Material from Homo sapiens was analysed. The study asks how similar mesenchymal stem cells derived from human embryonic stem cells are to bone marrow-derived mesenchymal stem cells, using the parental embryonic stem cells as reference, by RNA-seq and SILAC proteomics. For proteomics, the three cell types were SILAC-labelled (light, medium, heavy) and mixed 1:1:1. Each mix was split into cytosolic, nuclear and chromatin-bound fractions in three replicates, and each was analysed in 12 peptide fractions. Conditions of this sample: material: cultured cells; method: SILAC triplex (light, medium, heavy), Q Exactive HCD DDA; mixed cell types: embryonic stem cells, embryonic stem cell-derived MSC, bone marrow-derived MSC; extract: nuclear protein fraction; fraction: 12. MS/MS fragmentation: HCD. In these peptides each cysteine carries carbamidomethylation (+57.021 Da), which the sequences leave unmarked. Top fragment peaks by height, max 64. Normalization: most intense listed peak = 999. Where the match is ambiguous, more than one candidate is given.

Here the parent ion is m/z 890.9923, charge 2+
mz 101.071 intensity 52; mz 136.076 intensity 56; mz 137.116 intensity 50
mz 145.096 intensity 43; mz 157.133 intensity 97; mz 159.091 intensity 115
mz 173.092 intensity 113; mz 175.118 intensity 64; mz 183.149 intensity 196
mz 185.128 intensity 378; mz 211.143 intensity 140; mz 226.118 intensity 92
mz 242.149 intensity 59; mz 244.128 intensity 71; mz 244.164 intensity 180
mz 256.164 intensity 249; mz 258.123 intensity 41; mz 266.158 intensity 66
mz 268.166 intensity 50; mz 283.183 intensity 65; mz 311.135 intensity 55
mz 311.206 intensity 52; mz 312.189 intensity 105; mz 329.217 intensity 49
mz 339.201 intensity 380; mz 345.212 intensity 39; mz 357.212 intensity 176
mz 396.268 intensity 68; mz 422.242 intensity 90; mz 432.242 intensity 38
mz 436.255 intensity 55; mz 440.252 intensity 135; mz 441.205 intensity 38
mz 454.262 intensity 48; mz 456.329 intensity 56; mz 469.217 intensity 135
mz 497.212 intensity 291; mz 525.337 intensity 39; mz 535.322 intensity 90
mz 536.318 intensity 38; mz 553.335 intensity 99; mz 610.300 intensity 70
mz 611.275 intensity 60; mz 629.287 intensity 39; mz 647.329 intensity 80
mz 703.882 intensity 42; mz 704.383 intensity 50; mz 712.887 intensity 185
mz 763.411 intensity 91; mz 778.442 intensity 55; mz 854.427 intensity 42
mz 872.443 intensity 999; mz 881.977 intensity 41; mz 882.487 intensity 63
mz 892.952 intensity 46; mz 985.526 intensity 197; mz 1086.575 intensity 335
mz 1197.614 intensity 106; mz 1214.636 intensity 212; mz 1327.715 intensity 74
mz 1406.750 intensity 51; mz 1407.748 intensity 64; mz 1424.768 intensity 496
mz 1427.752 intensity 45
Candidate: IAATPIQTLPQSQSTPK (confidence 99%)
Formula: C78H133N21O26 | Calculated mass: 1779.9731 Da | Precursor mass error: -1.7 ppm | Intensity explained: 76% | Bond coverage: 12 of 16 | Measured neutral mass: 1779.970 Da
Fragment matches:
101.071: imm. Q
145.096: int. AT-CO
157.133: a2
173.092: int. AT
183.149: int. PI-CO
185.128: b2
211.143: int. PI
226.118: int. PQ
242.149: int. IQ
244.128: int. AAT
244.164: y2
256.164: b3
312.189: int. TPI
329.217: a4
339.201: b4-H2O
345.212: y3
357.212: b4
432.242: y4
436.255: b5-H2O
441.205: int. PQSQ
454.262: b5
553.335: int. PIQTL
629.287: int. PQSQST
647.329: y6
703.882: y13-H2O++
704.383: y13-H2O++ isotope
712.887: y13++
763.411: y14++
778.442: b8-H2O
854.427: y8-H2O
872.443: y8
881.977: prec-H2O++
985.526: y9
1086.575: y10
1197.614: y11-NH3
1214.636: y11
1327.715: y12
1406.750: y13-H2O
1407.748: y13-NH3
1424.768: y13